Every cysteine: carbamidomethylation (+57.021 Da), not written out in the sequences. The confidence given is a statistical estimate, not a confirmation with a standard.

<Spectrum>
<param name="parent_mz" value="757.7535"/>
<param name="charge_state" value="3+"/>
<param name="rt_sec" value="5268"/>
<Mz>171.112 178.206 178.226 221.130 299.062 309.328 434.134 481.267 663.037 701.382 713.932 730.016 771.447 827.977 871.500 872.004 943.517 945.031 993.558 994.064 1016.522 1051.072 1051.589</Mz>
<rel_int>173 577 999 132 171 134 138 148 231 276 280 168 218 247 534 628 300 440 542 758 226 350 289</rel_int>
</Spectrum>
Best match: GIDPFSLDALSK(+114.04)EGIVALRR
Match confidence: probable
PTMs: a diglycine remnant of ubiquitin on K12; Precursor error: +0.2 ppm; Matched intensity: 52%; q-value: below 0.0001; Source protein: T-complex protein 1 subunit zeta (CCT6A, P40227); Protein positions: 296-315; Organism: Homo sapiens; Precursor neutral mass: 2270.239 Da
Ion assignments: 171.112 b2 | 713.932 y12(2+) | 771.447 y13(2+) | 827.977 y14(2+) | 871.500 y15(2+) | 872.004 y15(2+) 13C | 945.031 y16(2+) | 993.558 y17(2+) | 994.064 y17(2+) 13C | 1051.072 y18(2+)

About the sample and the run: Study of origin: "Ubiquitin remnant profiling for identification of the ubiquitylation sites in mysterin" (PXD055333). The sample was obtained from Homo sapiens. Conditions of this sample: strain: HEK293T; material: cells; genotype: mysterin ATPase mutant (K2426A/K2775A) overexpression; extract: K-ε-GG ubiquitin remnant peptide enrichment. Proteins were subjected to digestion with trypsin. The instrument was Orbitrap Fusion Lumos, and the fragmentation method was HCD.